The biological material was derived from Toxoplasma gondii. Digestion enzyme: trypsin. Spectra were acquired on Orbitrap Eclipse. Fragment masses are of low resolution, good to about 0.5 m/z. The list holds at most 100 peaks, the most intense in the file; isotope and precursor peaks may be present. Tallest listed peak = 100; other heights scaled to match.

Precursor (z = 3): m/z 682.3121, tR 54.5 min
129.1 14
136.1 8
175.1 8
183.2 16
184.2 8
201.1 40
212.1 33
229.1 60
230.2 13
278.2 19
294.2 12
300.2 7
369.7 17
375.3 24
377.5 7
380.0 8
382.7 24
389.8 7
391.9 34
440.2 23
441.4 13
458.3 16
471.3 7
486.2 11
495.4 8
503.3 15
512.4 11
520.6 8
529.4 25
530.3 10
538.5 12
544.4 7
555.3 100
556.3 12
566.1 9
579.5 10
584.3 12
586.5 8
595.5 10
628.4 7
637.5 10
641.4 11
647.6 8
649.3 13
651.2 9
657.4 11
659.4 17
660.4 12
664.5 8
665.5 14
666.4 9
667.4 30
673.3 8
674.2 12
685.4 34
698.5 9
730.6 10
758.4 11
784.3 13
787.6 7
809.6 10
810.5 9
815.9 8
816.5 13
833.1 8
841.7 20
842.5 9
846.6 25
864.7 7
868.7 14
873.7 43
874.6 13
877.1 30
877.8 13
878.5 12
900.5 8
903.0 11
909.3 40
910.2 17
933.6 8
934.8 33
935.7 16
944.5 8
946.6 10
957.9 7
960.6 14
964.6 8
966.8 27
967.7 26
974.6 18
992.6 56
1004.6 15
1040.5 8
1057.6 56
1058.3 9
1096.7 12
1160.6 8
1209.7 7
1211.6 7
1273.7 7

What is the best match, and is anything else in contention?
IDADGDGKLSEADVM[Oxidation]AFM[Oxidation]K
Match probability: 0.99
Alternatives: none

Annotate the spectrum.
129.1,y1-H2O
201.1,a2
229.1,b2
294.2,y2
300.2,b3
380.0,y6++
512.4,y4
544.4,y15+++
628.4,y11-H2O++
637.5,y11++
641.4,y5-H2O
659.4,y5
758.4,y6
787.6,y14++
815.9,y15++
873.7,y16++
909.3,y17++
944.5,y8
966.8,y18++
1160.6,y10
1273.7,y11

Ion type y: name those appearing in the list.
y2, y4, y5, y6, y8, y10, y11, y14, y15, y16, y17 and y18.

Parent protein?
Calmodulin (CAM1, A0A125YXA6), residues 37 to 55.